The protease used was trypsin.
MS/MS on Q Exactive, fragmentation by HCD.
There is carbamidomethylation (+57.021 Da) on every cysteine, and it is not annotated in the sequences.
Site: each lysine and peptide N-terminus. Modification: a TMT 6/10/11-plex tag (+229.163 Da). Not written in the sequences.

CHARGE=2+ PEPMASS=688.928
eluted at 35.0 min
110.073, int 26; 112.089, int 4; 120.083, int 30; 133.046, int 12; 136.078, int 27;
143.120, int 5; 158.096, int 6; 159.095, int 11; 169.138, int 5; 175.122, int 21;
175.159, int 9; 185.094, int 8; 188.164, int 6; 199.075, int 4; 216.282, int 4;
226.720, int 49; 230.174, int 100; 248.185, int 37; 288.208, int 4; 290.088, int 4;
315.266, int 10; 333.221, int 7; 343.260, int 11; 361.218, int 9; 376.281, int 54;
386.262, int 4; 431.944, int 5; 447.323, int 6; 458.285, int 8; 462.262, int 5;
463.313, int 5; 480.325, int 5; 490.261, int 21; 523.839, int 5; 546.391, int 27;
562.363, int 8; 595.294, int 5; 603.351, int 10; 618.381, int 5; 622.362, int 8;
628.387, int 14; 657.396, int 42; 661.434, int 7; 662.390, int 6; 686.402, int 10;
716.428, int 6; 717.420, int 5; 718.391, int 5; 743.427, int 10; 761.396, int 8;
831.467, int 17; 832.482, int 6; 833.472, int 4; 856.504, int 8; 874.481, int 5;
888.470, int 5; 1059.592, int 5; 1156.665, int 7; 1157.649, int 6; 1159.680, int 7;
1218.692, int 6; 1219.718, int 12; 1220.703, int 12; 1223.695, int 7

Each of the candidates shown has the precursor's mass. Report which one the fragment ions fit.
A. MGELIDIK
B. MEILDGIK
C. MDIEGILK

Answer: B

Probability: 99%
Annotated peaks: [(230.174, "tag ion"), (333.221, "a1"), (361.218, "b1"), (376.281, "y1"), (462.262, "a2"), (490.261, "b2"), (546.391, "y3"), (603.351, "b3"), (661.434, "y4"), (716.428, "b4"), (717.420, "b4 iso1"), (831.467, "b5"), (832.482, "b5 iso1"), (833.472, "b5 iso2"), (888.470, "b6")]